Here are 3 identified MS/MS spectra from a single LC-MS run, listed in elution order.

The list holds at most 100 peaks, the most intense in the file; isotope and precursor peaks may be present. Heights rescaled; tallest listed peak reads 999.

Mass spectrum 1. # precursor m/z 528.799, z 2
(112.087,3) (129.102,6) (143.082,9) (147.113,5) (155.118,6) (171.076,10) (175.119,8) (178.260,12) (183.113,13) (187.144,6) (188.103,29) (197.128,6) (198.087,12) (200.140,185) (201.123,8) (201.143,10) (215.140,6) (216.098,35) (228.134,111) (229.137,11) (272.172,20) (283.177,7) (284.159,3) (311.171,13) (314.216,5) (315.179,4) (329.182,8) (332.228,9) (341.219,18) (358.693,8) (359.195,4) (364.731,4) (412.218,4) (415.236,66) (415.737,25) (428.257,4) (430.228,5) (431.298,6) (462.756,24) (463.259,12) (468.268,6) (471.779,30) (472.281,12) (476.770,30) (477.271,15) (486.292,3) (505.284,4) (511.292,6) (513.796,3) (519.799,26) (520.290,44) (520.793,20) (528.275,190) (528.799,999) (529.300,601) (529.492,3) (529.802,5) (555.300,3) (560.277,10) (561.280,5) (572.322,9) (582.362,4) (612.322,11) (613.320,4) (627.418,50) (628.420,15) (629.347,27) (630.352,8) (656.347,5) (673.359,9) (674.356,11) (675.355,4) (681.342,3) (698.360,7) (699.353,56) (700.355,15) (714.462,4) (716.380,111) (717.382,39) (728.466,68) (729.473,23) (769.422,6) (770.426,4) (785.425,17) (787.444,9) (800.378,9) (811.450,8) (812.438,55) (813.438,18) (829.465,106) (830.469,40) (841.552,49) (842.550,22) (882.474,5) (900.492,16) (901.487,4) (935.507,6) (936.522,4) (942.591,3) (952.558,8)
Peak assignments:
precursor^2	528.799
precursor^2+i	529.300
a2	200.140
b2	228.134
y7	716.380
y8	829.465
y8^2	415.236
y7-NH3	699.353
y8-NH3	812.438
precursor-NH3^2	520.290
y8+i	830.469
y7+i	717.382
y9^2	471.779
y6	629.347
precursor-H2O^2	519.799
y8^2+i	415.737
precursor-NH3^2+i	520.793
y2	272.172
b3	341.219
y8-NH3+i	813.438
b8	785.425
y7-NH3+i	700.355
internal IS-H2O	183.113
y9^2+i	472.281
y6-NH3	612.322
b2+i	229.137
a2+i	201.143
y5	572.322
y7^2	358.693
internal IS	201.123
y1	175.119
y8-H2O	811.450
y6+i	630.352
y4-NH3	468.268
b9	882.474
precursor^2+2i	529.802
y6-NH3+i	613.320
y7^2+i	359.195
y6^2	315.179
imm. R-NH3	112.087
y5-NH3	555.300
Peptide: NIISGSGRPR
Confidence in the match: 0.99
Close rivals: n/a
Share of listed intensity explained: 76%; Source protein: HIRA-interacting protein 3 (HIRIP3, Q9BW71)

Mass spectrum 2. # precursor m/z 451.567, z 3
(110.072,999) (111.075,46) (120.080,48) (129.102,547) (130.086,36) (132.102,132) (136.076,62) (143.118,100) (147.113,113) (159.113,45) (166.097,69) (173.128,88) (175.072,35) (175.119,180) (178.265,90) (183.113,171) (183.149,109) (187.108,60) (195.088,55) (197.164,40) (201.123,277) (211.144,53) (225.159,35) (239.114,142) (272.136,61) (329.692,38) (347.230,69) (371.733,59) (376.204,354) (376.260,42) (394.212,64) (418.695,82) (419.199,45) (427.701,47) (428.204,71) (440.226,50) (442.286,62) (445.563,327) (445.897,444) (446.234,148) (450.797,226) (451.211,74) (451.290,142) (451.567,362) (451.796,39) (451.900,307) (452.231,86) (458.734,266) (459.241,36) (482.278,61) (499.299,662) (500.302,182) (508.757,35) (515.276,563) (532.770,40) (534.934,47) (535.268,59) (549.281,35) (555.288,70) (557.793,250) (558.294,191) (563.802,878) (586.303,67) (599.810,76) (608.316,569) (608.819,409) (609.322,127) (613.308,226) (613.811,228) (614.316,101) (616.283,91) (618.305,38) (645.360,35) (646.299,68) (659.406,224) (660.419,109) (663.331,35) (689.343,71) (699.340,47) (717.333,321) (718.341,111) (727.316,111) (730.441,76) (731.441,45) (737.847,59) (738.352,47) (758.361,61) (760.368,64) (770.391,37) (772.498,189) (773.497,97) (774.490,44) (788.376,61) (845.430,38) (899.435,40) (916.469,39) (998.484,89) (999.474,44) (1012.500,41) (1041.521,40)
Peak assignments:
imm. H	110.072
y4	499.299
y10^2	608.316
precursor-H2O^3+i	445.897
y10^2+i	608.819
precursor^3	451.567
precursor-H2O^3	445.563
precursor^3+i	451.900
y9^2	557.793
y9^2+i	558.294
y4+i	500.302
y1	175.119
precursor-H2O^3+2i	446.234
b2	239.114
y10^2+2i	609.322
y8-NH3	998.484
precursor^3+2i	452.231
b7-H2O^2	418.695
y10-NH3^2	599.810
y4-NH3	482.278
y2-NH3	272.136
b7^2	427.701
imm. H+i	111.075
b7-H2O^2+i	419.199
b9^2	532.770
y9-NH3^2	549.281
Peptide: HTVNMRDPLNR
Confidence in the match: 0.99
Close rivals: n/a
Share of listed intensity explained: 42%; Source protein: Mediator of RNA polymerase II transcription subunit 24 (MED24, O75448)

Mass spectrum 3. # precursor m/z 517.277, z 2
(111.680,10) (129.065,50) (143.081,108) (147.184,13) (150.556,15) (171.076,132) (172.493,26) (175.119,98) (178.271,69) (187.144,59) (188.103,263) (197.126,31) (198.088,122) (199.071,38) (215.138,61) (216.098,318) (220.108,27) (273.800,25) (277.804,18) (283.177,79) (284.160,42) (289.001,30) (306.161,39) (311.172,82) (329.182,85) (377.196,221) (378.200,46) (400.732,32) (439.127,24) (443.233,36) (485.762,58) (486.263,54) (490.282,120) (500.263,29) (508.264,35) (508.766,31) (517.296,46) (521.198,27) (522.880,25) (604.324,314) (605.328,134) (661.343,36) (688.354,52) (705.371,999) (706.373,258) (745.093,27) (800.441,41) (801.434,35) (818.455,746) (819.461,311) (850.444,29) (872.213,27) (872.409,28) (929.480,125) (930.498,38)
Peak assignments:
y6	705.371
y7	818.455
b2	216.098
y5	604.324
y7+i	819.461
a2	188.103
y6+i	706.373
y3	377.196
y5+i	605.328
b2-H2O	198.088
y4	490.282
y1	175.119
b3	329.182
b3-H2O	311.172
internal TL	215.138
internal TL-CO	187.144
y3+i	378.200
y7-H2O	800.441
y2	306.161
b2-NH3	199.071
y7-NH3	801.434
Peptide: NTLTNIAMR
Confidence in the match: 0.99
Close rivals: n/a
Share of listed intensity explained: 75%; Source protein: DNA replication licensing factor MCM5 (MCM5, P33992)

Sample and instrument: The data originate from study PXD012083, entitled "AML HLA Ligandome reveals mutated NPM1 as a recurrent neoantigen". Species of origin: Homo sapiens. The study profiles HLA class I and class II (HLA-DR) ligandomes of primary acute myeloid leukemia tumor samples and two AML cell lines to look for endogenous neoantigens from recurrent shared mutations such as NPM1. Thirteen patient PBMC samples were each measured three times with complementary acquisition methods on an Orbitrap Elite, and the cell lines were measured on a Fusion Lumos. Sample conditions: clinical group: acute myeloid leukemia; extract: HLA-bound peptides (immunoprecipitation). Measurement was carried out with no protease digestion. Fragment ions were generated by HCD.